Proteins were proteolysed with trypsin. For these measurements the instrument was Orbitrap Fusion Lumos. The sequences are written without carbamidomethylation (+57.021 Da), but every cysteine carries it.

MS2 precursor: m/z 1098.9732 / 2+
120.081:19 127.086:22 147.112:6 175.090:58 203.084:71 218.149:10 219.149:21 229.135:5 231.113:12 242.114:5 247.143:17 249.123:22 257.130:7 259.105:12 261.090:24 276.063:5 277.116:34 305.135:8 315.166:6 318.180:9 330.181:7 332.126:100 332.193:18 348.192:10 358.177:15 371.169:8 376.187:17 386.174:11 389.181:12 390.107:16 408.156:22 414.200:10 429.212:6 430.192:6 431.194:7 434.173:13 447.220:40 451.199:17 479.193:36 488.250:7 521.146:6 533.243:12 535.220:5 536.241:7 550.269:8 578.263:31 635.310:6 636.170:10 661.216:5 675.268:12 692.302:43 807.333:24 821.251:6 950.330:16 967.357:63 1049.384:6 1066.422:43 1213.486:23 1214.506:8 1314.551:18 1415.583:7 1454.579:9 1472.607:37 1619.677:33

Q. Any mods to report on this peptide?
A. No, none.

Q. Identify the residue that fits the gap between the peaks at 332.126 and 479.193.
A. The peaks are 147.067 apart, matching phenylalanine (F) with residue mass 147.068.

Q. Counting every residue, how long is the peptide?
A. Residue count: 19.

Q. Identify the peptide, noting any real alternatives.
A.
* AMEFVFGTTFVCDNMDNAK (confident, 99%)

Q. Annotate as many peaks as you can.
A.
y1 +K	147.11
y2 +A	218.15
y3 +N	332.19
y4 +D	447.22
y6 +NM	692.30
y7 +D	807.33
y8 +C	967.36
y9 +V	1066.42
y10 +F	1213.49
y11 +T	1314.55
y12 +T	1415.58
y13 +G	1472.61
b2 +AM	203.08
b3 +E	332.13
b4 +F	479.19
b5 +V	578.26
b14	1619.68
y3-NH3	315.17
y4-H2O	429.21
y4-NH3	430.19
y6-NH3	675.27
y8-NH3	950.33
a2	175.09
a4	451.20
a5	550.27
internal FV-CO	219.15
internal TF-H2O	231.11
internal FV	247.14
internal TF	249.12
internal EF-H2O	259.11
internal ME	261.09
internal CD	276.06
internal EF	277.12
internal TFV-H2O	330.18
internal TFV	348.19
internal EFV-H2O	358.18
internal EFV	376.19
internal CDN	390.11
internal MEF	408.16
internal CDNM	521.15
imm. F	120.08